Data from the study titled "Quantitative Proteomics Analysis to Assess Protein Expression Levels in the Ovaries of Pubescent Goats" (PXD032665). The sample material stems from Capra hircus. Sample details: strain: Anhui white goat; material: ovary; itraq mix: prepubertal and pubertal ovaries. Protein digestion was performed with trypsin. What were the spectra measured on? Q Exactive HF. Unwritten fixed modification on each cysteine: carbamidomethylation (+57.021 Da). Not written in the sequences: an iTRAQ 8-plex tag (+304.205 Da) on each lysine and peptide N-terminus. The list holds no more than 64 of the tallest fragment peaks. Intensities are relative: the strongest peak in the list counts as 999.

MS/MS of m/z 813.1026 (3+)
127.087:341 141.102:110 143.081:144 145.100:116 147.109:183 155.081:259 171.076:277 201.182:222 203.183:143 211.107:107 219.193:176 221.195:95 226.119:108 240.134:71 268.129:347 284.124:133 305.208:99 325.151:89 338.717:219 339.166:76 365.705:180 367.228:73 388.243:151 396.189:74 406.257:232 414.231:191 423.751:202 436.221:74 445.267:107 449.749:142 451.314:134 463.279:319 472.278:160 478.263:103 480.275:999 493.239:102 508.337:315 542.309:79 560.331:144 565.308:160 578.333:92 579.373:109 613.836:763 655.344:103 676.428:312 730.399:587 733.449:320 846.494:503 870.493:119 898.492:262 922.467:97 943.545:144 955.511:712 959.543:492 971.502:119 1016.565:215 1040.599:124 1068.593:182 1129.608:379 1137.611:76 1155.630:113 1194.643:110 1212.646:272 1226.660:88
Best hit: VGPP[+15.9949]GPSGNAGPP[+15.9949]GP[+15.9949]P[+15.9949]GPAGK
Certainty: favoured
Peak annotations:
| m/z | ion |
|---|---|
| 226.119 | internal AGP |
| 268.129 | internal GPP[+15.9949] |
| 284.124 | internal P[+15.9949]GP[+15.9949] |
| 325.151 | internal GPP[+15.9949]G |
| 338.717 | y4++ |
| 339.166 | internal AGPP[+15.9949] |
| 367.228 | y5++ |
| 396.189 | internal P[+15.9949]GPAG |
| 423.751 | y6++ |
| 451.314 | y1 |
| 480.275 | y7++ |
| 508.337 | y2 |
| 565.308 | y9++ |
| 579.373 | y3 |
| 613.836 | y10++ |
| 676.428 | y4 |
| 733.449 | y5 |
| 846.494 | y6 |
| 959.543 | y7 |
| 1016.565 | y8 |
| 1129.608 | y9 |
| 1226.660 | y10 |